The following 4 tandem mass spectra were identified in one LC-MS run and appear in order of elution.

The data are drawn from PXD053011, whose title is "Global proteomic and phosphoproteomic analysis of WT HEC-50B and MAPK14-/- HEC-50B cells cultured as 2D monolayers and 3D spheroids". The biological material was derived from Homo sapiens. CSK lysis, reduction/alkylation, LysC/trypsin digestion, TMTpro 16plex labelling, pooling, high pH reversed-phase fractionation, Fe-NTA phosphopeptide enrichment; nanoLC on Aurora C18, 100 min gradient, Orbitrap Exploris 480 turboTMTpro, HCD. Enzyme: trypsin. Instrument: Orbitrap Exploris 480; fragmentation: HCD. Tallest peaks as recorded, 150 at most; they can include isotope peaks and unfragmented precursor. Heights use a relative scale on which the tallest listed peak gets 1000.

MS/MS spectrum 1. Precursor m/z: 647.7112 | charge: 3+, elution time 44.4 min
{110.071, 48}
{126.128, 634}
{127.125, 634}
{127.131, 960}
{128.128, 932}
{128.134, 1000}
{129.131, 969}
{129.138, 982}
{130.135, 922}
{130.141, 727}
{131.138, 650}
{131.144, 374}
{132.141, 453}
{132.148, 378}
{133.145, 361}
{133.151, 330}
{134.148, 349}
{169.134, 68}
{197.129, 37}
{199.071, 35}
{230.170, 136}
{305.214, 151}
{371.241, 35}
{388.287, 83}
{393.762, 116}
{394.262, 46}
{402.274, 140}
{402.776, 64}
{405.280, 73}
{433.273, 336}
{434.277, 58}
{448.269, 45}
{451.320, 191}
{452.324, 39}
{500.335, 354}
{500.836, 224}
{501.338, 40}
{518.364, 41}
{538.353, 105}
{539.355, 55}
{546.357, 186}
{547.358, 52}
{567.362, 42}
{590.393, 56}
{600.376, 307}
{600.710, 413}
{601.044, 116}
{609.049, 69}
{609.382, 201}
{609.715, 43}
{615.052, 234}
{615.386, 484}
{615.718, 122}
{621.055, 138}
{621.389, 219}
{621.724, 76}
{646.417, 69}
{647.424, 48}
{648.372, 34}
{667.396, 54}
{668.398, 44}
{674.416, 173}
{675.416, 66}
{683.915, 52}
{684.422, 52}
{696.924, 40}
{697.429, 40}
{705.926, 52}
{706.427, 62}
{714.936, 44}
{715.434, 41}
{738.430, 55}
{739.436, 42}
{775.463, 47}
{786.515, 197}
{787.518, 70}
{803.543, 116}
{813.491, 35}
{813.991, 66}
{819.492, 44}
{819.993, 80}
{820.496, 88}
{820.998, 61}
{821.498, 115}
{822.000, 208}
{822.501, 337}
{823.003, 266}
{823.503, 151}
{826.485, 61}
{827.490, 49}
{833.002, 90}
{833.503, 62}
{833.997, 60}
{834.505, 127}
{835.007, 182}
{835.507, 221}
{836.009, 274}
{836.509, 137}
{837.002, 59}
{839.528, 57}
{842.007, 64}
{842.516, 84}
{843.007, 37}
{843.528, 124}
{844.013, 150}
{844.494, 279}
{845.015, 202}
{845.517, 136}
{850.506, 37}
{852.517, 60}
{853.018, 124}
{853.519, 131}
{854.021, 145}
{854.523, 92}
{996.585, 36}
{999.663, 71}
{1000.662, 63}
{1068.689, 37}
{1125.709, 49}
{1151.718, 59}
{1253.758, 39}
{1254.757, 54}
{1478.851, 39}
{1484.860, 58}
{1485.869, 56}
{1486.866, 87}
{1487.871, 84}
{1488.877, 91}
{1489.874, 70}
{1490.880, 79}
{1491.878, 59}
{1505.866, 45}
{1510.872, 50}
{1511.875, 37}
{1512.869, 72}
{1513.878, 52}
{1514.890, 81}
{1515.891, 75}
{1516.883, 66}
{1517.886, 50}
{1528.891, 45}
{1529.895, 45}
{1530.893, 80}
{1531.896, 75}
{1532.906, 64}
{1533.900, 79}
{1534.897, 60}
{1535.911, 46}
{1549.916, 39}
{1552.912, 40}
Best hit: [+304.2071]-QIQTS[+79.9663]PVPVRK[+304.2071]
Confidence: 99%
Alternatives: none
Monoisotopic mass: 1940.1105 Da; Organism: Homo sapiens
Peak annotations: 128.134 tag reporter, 129.138 tag reporter, 129.131 tag reporter, 127.131 tag reporter, 128.128 tag reporter, 130.135 tag reporter, 130.141 tag reporter, 131.138 tag reporter, 126.128 tag reporter, 127.125 tag reporter, 615.386 prec-H3PO4+++ M+1, 132.141 tag reporter, 132.148 tag reporter, 131.144 tag reporter, 133.145 tag reporter, 500.335 y_6++, 134.148 tag reporter, 433.273 b_1, 133.151 tag reporter, 615.052 prec-H3PO4+++, 500.836 y_6++ M+1, 786.515 y_4-NH3, 451.320 y_1, 546.357 b_2, 674.416 b_3, 305.214 whole tag, 402.274 y_4++, 615.718 prec-H3PO4+++ M+2, 393.762 y_4-NH3++, 803.543 y_4, 405.280 a_1, 999.663 y_6, 787.518 y_4-NH3 M+1, 675.416 b_3 M+1, 402.776 y_4++ M+1, 1000.662 y_6 M+1, 434.277 b_1 M+1, 590.393 y_2-NH3, 547.358 b_2 M+1, 775.463 b_4, 394.262 y_4-NH3++ M+1, 518.364 a_2, 501.338 y_6++ M+2, 697.429 b_10-H3PO4++ M+1, 696.924 b_10-H3PO4++, 452.324 y_1 M+1, 1068.689 y_7-H3PO4

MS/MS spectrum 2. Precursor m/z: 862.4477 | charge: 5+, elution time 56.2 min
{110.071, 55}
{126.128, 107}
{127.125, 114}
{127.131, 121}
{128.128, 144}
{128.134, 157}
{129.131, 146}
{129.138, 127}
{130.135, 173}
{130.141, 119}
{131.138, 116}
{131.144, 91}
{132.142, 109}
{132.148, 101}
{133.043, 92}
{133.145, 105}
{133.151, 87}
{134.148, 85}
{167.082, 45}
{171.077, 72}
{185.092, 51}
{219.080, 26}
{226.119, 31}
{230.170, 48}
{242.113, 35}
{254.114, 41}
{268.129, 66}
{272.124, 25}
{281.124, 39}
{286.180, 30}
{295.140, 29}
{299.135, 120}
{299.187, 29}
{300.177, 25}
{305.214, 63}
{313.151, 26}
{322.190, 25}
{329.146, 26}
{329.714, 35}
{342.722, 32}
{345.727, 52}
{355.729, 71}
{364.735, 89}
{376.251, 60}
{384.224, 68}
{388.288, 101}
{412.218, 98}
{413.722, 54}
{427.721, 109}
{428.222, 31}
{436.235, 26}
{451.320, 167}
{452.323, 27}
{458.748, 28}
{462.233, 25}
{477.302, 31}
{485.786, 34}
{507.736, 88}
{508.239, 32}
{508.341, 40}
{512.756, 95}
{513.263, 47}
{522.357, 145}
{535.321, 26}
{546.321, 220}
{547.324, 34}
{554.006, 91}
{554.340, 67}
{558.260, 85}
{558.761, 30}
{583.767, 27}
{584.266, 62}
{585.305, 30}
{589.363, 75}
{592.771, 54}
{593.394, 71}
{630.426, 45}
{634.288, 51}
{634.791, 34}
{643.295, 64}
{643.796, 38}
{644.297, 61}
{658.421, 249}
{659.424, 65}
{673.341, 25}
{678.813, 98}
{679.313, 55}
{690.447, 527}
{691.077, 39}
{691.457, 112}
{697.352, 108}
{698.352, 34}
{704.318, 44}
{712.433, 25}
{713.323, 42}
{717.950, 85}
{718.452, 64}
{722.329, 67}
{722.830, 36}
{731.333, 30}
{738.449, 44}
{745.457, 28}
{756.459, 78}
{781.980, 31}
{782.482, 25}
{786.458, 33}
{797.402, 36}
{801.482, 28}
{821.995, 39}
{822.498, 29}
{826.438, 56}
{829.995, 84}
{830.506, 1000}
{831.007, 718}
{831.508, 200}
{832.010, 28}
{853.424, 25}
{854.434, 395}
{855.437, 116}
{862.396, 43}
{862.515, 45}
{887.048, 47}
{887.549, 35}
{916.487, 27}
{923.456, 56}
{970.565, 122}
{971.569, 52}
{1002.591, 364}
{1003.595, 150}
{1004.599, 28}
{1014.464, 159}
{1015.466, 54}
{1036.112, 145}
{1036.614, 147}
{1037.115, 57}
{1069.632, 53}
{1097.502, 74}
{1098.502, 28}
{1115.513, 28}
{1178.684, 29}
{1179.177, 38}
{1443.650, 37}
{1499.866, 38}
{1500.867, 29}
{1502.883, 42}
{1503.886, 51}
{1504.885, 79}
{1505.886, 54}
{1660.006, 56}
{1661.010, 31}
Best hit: [+304.2071]-ATS[+79.9663]PLC[+57.0215]TSTASMVSSSPSTPSNIPQK[+304.2071]PSQPAAK[+304.2071]
Confidence: 98%
Alternatives: none
Monoisotopic mass: 4307.2000 Da; Organism: Homo sapiens
Peak annotations: 830.506 y_10++, 831.007 y_10++ M+1, 690.447 y_4, 854.434 b_5, 1002.591 y_7, 658.421 int(PQK[+304.2071]), 546.321 b_3-H3PO4, 831.508 y_10++ M+2, 130.135 tag reporter, 451.320 y_1, 1014.464 b_6, 128.134 tag reporter, 1003.595 y_7 M+1, 1036.614 y_14++ M+1, 129.131 tag reporter, 1036.112 y_14++, 522.357 y_2, 128.128 tag reporter, 129.138 tag reporter, 970.565 int(PQK[+304.2071]PSQ), 127.131 tag reporter, 299.135 int(PSN), 130.141 tag reporter, 855.437 b_5 M+1, 131.138 tag reporter, 127.125 tag reporter, 132.142 tag reporter, 126.128 tag reporter, 133.145 tag reporter, 132.148 tag reporter, 412.218 int(PSNI), 133.043 C(cam) immonium, 554.006 y_10+++, 131.144 tag reporter, 133.151 tag reporter, 134.148 tag reporter, 717.950 y_8++, 756.459 b_5-H3PO4, 1097.502 b_7-H2O, 593.394 y_3, 554.340 y_10+++ M+1, 659.424 int(PQK[+304.2071]) M+1, 718.452 y_8++ M+1, 305.214 whole tag, 584.266 int(PSTPSN), 376.251 b_1, 1037.115 y_14++ M+2, 1660.006 y_10, 826.438 a_5, 1015.466 b_6 M+1, 345.727 y_4++, 971.569 int(PQK[+304.2071]PSQ) M+1, 185.092 int(SP), 887.048 y_11++, 167.082 int(SP-H2O), 254.114 int(SSP-H2O), 821.995 y_10-NH3++, 691.077 y_14+++, 281.124 int(PSN-H2O), 1179.177 y_17++ M+1, 1443.650 b_11-H2O, 887.549 y_11++ M+1, 547.324 b_3-H3PO4 M+1, 1661.010 y_10 M+1, 781.980 y_9++, 226.119 int(PQ), 477.302 b_2, 1178.684 y_17++, 295.140 int(PSQ-H2O), 822.498 y_10-NH3++ M+1, 832.010 y_10++ M+3, 1115.513 b_7, 1098.502 b_7-H2O M+1, 801.482 y_5-NH3, 1004.599 y_7 M+2, 745.457 int(QK[+304.2071]PS), 452.323 y_1 M+1, 916.487 b_6-H3PO4, 313.151 int(PSQ), 219.080 int(SM), 272.124 int(SSP), 782.482 y_9++ M+1

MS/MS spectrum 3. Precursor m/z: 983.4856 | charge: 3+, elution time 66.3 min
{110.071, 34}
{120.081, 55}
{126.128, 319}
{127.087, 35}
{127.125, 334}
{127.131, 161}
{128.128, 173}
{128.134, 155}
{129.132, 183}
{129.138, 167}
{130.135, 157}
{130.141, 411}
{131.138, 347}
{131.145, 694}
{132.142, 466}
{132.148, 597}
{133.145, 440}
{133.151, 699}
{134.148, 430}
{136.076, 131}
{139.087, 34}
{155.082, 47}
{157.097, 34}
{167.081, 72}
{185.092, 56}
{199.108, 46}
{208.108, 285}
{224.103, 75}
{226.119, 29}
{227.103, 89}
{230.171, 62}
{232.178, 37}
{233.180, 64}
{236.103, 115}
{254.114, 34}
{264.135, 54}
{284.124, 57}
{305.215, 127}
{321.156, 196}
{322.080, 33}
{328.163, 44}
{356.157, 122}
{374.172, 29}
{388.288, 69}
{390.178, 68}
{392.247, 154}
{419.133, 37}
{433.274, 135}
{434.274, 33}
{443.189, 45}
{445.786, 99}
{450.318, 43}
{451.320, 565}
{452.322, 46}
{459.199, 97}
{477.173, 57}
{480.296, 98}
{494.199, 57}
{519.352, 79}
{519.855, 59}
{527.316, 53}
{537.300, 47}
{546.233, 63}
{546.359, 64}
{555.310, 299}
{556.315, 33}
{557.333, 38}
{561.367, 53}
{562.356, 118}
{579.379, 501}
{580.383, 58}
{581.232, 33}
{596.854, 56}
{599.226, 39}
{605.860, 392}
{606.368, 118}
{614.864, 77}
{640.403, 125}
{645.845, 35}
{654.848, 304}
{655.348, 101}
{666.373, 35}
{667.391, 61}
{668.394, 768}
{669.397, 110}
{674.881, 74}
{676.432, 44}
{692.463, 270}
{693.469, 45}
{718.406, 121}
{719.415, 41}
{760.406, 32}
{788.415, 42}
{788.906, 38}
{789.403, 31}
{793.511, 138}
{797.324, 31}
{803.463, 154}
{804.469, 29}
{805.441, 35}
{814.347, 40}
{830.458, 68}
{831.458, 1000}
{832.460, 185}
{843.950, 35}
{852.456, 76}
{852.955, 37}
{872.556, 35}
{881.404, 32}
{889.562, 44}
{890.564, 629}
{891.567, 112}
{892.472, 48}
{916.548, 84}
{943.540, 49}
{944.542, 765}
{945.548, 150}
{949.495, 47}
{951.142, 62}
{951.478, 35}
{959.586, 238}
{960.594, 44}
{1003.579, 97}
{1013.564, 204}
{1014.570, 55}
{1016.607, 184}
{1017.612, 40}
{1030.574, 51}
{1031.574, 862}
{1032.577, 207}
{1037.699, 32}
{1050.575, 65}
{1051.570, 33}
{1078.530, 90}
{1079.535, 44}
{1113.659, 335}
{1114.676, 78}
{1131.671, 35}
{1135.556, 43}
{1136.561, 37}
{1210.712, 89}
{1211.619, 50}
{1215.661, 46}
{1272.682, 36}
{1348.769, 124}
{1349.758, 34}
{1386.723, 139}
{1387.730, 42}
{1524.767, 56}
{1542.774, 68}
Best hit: [+304.2071]-SYLYLSPSGNSS[+79.9663]PPGS[+79.9663]PTLQK[+304.2071]
Confidence: 85%
Alternatives: [+304.2071]-SYLYLSPSGNS[+79.9663]SPPGS[+79.9663]PTLQK[+304.2071] 15%
Too few site-determining ions to place the modification firmly.
Monoisotopic mass: 2947.4267 Da; Organism: Homo sapiens
Peak annotations under the best match: 831.458 b_4, 1031.574 b_6, 668.394 b_3, 944.542 b_5, 133.151 tag reporter, 131.145 tag reporter, 890.564 y_5, 132.148 tag reporter, 451.320 y_1, 579.379 y_2, 132.142 tag reporter, 133.145 tag reporter, 134.148 tag reporter, 130.141 tag reporter, 605.860 y_9-H3PO4++, 131.138 tag reporter, 1113.659 y_8-H3PO4, 127.125 tag reporter, 126.128 tag reporter, 654.848 y_9++, 555.310 b_2, 692.463 y_3, 959.586 y_6-H3PO4, 1032.577 b_6 M+1, 1013.564 b_6-H2O, 832.460 b_4 M+1, 1016.607 y_7-H3PO4, 129.132 tag reporter, 128.128 tag reporter, 129.138 tag reporter, 127.131 tag reporter, 130.135 tag reporter, 128.134 tag reporter, 392.247 b_1, 803.463 a_4, 945.548 b_5 M+1, 1386.723 b_10, 793.511 y_4, 136.076 Y immonium, 305.215 whole tag, 640.403 a_3, 356.157 int(PSGN), 562.356 y_2-NH3, 891.567 y_5 M+1, 669.397 b_3 M+1, 655.348 y_9++ M+1, 445.786 y_5++, 480.296 y_6-H3PO4++, 1003.579 a_6, 1210.712 y_9-H3PO4, 916.548 a_5, 167.081 int(SP-H2O), 1542.774 b_12-H3PO4, 580.383 y_2 M+1, 185.092 int(SP), 1014.570 b_6-H2O M+1, 527.316 a_2, 561.367 y_2-H2O, 537.300 b_2-H2O, 155.082 int(PG), 199.108 int(PT), 452.322 y_1 M+1, 1215.661 b_8, 693.469 y_3 M+1, 443.189 int(PSGNS), 960.594 y_6-H3PO4 M+1, 1387.730 b_10 M+1, 1017.612 y_7-H3PO4 M+1, 557.333 y_8-H3PO4++, 419.133 int(S[+79.9663]PPG), 1272.682 b_9, 645.845 y_9-H2O++, 872.556 y_5-H2O, 127.087 int(PG-CO), 157.097 int(SP-CO), 556.315 b_2 M+1, 322.080 int(PGS[+79.9663]), 804.469 a_4 M+1

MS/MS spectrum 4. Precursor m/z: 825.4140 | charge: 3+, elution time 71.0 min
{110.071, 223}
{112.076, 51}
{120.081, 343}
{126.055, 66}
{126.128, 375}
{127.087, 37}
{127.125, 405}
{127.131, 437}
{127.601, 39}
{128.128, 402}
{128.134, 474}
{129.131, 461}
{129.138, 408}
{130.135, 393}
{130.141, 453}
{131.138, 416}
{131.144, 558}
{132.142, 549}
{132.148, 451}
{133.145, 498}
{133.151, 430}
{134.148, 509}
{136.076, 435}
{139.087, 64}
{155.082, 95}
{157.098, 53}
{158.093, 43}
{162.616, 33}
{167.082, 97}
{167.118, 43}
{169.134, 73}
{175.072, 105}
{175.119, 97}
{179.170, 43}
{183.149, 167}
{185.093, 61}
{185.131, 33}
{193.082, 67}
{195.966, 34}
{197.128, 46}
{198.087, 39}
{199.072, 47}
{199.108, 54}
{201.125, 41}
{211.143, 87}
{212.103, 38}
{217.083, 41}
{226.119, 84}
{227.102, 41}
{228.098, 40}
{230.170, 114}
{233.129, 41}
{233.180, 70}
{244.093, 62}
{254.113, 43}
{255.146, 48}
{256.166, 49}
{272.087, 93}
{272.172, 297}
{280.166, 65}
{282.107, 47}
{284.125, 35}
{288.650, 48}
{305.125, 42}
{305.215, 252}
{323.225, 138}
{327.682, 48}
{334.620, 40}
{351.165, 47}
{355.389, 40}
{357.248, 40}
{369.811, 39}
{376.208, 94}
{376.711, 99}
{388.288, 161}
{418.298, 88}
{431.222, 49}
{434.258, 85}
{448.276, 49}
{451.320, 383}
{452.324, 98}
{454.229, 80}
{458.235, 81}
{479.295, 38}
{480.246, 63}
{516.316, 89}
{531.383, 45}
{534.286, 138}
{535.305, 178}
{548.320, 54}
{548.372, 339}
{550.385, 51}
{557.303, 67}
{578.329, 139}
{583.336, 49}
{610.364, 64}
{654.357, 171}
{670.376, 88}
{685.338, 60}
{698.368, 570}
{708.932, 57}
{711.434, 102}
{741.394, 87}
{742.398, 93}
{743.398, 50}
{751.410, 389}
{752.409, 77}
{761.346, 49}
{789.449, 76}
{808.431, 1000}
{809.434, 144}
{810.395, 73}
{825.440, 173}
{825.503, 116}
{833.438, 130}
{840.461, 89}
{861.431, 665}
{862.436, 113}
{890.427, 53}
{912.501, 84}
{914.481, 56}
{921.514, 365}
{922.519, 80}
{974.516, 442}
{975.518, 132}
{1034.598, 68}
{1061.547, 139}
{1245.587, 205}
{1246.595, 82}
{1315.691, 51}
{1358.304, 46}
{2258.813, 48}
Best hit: [+304.2071]-ETYYLSDS[+79.9663]PLLGPPVGEPR
Confidence: 99%
Alternatives: none
Monoisotopic mass: 2473.2103 Da; Organism: Homo sapiens
Peak annotations: 808.431 y_8, 861.431 b_4, 698.368 b_3, 131.144 tag reporter, 132.142 tag reporter, 134.148 tag reporter, 133.145 tag reporter, 128.134 tag reporter, 129.131 tag reporter, 130.141 tag reporter, 132.148 tag reporter, 974.516 b_5, 127.131 tag reporter, 136.076 Y immonium, 133.151 tag reporter, 131.138 tag reporter, 129.138 tag reporter, 127.125 tag reporter, 128.128 tag reporter, 130.135 tag reporter, 751.410 y_7, 126.128 tag reporter, 921.514 y_9, 272.172 y_2, 305.215 whole tag, 1245.587 b_8-H3PO4, 535.305 b_2, 654.357 y_6, 183.149 int(PL-CO), 809.434 y_8 M+1, 1061.547 b_6, 975.518 b_5 M+1, 833.438 a_4, 862.436 b_4 M+1, 175.119 y_1, 155.082 int(GP), 376.208 y_7++, 670.376 a_3, 211.143 int(PL), 434.258 b_1, 1246.595 b_8-H3PO4 M+1, 458.235 y_4, 922.519 y_9 M+1, 752.409 y_7 M+1, 169.134 int(PV-CO), 1034.598 y_10, 557.303 y_5, 480.246 int(PPVGE), 199.108 int(EP-CO), 157.098 int(VG), 1315.691 y_13-H3PO4, 327.682 y_6++, 255.146 y_2-NH3, 197.128 int(PV), 158.093 y_1-NH3, 227.102 int(EP), 201.125 int(LS), 127.087 int(GP-CO), 284.125 int(GEP)